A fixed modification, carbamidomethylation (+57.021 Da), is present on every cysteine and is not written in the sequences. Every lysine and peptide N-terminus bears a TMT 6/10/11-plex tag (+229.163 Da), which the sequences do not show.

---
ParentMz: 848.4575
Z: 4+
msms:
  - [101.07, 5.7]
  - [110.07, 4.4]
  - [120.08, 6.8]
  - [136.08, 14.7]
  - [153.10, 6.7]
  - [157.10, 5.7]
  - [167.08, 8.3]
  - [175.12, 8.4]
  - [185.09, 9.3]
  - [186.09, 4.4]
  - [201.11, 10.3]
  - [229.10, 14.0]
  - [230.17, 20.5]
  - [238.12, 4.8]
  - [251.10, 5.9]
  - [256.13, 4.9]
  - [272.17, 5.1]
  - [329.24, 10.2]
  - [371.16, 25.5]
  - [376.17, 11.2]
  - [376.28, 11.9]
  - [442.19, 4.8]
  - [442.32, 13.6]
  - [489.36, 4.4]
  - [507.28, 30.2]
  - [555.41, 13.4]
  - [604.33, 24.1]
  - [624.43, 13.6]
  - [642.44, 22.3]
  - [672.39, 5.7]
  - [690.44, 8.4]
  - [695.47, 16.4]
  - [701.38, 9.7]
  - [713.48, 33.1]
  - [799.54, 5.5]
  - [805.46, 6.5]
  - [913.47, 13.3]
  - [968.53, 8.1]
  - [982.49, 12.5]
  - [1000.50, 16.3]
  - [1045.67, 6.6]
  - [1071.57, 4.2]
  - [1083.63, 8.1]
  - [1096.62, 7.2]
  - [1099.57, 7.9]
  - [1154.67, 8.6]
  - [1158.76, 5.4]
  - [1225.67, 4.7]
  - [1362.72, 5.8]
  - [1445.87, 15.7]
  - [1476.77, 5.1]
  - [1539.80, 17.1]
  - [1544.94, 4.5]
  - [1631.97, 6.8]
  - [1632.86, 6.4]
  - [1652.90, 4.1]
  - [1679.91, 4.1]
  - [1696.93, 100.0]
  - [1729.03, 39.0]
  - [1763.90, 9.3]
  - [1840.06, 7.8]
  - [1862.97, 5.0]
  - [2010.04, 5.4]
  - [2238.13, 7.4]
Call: YGGPPPDSVYSGQQPSVGTEIFVGKIPR, near certain
Calculated mass: 3389.8025 Da
Error: -0.5 ppm
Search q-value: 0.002
Organism: Homo sapiens
Precursor neutral mass: 3389.801 Da
Residues whose order the peaks leave open: Y1-G3, P6-D7, Y10-Q14, G18-E20, F22-V23, G24-I26
Fragment assignments:
mz,ion
101.07,Q immonium
120.08,F immonium
136.08,Y immonium
175.12,y(1)
230.17,whole tag
272.17,y(2)
507.28,b(3)
604.33,b(4)
701.38,b(5)
799.54,y(5)
913.47,b(7)
982.49,b(8)-H2O
1000.50,b(8)
1045.67,y(7)
1071.57,a(9)
1099.57,b(9)
1158.76,y(8)
1445.87,y(11)
1544.94,y(12)
1631.97,y(13)
1729.03,y(14)
1840.06,y(15)-NH3

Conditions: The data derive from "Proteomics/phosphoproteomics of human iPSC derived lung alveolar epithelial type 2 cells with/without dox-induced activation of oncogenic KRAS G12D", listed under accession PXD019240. In terms of species, the sample is from Homo sapiens. Sample conditions: strain: iPSC line with NKX2-1 GFP and SFTPC tdTomato reporters; material: iPSC-derived alveolar epithelial type 2 cells; genotype: doxycycline-inducible KRAS G12D in AAVS1; extract: whole proteome; tmt mix: doxycycline vs vehicle. Cleavage enzyme: trypsin. MS instrument: Q Exactive HF-X. Processing: isotope clusters collapsed and converted to charge 1; other peaks left as measured.